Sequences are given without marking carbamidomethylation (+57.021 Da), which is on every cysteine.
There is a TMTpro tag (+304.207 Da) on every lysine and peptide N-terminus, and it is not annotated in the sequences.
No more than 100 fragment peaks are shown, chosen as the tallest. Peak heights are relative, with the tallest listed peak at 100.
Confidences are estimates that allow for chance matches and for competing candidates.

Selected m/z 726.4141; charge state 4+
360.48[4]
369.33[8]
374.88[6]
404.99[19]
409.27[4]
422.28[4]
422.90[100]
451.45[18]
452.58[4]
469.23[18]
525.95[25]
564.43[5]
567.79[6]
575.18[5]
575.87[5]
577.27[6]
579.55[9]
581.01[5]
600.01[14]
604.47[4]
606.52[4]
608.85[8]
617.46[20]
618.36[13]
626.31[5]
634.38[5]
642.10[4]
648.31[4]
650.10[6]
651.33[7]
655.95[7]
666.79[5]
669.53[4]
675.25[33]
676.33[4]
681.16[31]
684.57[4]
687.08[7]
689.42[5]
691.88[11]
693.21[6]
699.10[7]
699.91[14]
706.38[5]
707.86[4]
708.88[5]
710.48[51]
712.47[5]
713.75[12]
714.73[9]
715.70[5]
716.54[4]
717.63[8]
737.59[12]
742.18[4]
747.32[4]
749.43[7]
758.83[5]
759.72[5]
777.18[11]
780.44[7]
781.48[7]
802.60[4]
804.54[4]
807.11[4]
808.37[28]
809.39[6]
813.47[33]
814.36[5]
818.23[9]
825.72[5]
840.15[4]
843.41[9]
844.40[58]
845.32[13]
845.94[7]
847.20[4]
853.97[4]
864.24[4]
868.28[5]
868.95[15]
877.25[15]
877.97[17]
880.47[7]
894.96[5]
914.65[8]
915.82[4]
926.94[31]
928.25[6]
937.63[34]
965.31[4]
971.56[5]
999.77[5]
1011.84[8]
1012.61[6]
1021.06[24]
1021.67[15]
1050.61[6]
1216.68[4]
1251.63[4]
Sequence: MTLGTPPTLPNFNALSVPPAGAK, 90%
Theoretical neutral mass: 2901.6283 Da | Error: -0.4 ppm | Explained intensity: 25% | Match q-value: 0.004 | From protein: SCY1-like protein 2 (SCYL2, Q6P3W7) | Protein positions: 806-828 | Observed mass: 2901.627 Da | Order taken from the database: M1-T5, P6-L9, P10-V17, P19-A20, G21-A22
Assigned peaks: 422.90 [y6^2] | 844.40 [y6] | 808.37 [b5] | 1021.06 [b17-H2O^2] | 451.45 [y1] | 845.32 [y6 isotope] | 579.55 [y3] | 809.39 [b5 isotope] | 452.58 [y1 isotope] | 1216.68 [b9] | 747.32 [y5]

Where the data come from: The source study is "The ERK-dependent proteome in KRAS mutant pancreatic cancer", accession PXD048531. Species sampled: Homo sapiens. Sample conditions: material: cultured cells; health: pancreatic ductal adenocarcinoma (KRAS mutant); extract: total peptides (global proteome); multiplexed conditions: SCH772984 1 uM vs vehicle (DMSO), 1 h and 24 h; fraction: 8. The proteins underwent trypsin digestion. Recorded with CID fragmentation (instrument: Orbitrap Fusion Lumos). The fragment scans are low resolution (about ±0.5 m/z).